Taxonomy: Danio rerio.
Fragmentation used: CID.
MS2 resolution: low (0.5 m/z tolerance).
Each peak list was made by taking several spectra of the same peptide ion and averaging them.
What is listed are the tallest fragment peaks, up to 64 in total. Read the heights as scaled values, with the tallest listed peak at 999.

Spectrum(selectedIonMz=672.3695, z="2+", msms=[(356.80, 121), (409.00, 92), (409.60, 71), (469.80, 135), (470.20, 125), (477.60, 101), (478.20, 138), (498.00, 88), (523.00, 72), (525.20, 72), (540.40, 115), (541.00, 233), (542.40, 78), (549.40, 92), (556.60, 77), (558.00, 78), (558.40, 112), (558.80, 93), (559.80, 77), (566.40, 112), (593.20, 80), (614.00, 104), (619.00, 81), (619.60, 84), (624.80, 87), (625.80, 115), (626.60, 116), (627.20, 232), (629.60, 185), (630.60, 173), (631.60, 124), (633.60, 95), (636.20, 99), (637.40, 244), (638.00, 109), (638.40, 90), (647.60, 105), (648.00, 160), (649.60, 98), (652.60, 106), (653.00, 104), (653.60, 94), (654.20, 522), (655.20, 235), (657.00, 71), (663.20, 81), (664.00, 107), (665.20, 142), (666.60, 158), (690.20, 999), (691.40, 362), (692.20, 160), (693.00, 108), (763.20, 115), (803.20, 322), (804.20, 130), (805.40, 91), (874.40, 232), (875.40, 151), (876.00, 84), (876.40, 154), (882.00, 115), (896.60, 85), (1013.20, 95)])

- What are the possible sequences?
  IDQIALPDFGVR
Certainty: 0.99

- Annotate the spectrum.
  b(4) 470.20, y(4) 478.20, b(5)-H2O 523.00, b(5) 541.00, y(10) 2+ 558.40, y(5) 593.20, b(6)-H2O 636.20, b(6) 654.20, b(6) isotope 655.20, precursor-H2O 2+ 663.20, y(6) 690.20, y(7) 803.20, y(7) isotope 804.20, y(8) 874.40, y(8) isotope 875.40

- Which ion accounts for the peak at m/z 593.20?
  That's y(5) at m/z 593.20, in other words the last 5 residues (DFGVR), charge 1+.

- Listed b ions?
  b4, b5 and b6.

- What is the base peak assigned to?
  The peak at m/z 690.20 is the ion y(6), which here means the last 6 residues (PDFGVR), charge 1+.